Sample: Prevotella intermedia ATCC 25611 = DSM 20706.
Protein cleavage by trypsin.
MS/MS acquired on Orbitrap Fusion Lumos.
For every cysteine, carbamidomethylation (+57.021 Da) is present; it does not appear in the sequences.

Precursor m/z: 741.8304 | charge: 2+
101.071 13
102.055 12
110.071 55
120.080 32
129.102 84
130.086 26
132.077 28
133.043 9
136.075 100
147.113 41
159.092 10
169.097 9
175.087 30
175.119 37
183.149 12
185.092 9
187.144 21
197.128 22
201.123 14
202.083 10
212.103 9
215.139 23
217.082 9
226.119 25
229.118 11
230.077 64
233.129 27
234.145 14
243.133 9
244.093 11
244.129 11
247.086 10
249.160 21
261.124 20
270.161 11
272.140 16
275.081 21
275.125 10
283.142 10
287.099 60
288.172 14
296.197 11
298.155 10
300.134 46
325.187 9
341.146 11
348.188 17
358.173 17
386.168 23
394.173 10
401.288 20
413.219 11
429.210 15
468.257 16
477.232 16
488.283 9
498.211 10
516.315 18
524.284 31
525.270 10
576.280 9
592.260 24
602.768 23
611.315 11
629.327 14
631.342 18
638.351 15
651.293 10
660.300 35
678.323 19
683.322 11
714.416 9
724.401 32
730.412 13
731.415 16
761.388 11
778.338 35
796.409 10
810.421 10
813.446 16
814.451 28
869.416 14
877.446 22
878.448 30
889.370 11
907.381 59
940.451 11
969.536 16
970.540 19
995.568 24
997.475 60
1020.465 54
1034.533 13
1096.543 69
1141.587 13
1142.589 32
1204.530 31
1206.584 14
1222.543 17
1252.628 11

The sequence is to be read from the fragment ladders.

Precursor m/z = 741.8304, charge = 2+, neutral mass = 1481.646 Da.

y series (read from the C-terminus; start 19.018, water plus a proton):
y1 147.113: +128.095 = K
y2 234.145: +87.032 = S
y3 348.188: +114.043 = N
y4 477.232: +129.044 = E
y5 592.260: +115.028 = D
y6 778.338: +186.078 = W
y7 907.381: +129.043 = E
y8 1020.465: +113.084 = L/I
y? 1222.543: +202.078 = a gap that may be A + M, or D + S, or T + T (this step gives no order)
What is left from the last y ion to MH+: 260.11 = a gap that may be L/I + M(+15.99), or P + Y (this step gives no order)

b series read N-terminus first; origin at a proton (1.007):
b2 261.124: +260.117 = a gap that may be L/I + M(+15.99), or P + Y (this step gives no order)
b? 576.280: +315.156 = an unread stretch

Reading, N- to C-terminus: {260.117}{202.078}LEWDENSK (unresolved stretches are given as masses). I and L are not distinguished.

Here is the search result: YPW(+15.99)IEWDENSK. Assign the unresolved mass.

YP weighs 260.116, for the gap of 260.117.
W(+15.99) weighs 202.074, for the gap of 202.078.
The whole peptide comes to 1481.646 Da, against 1481.646 measured.

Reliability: 90%
Ion assignments: 102.055 is imm(E), 129.102 is y1-H2O, 130.086 is y1-NH3, 136.075 is imm(Y), 147.113 is y1, 159.092 is imm(W), 233.129 is a2, 234.145 is y2, 261.124 is b2, 348.188 is y3, 413.219 is internal-PW(+15.99)I, 477.232 is y4, 576.280 is b4, 592.260 is y5, 602.768 is y9-H2O++, 651.293 is y10-H2O++, 660.300 is y10++, 778.338 is y6, 889.370 is y7-H2O, 907.381 is y7, 1020.465 is y8, 1204.530 is y9-H2O, 1222.543 is y9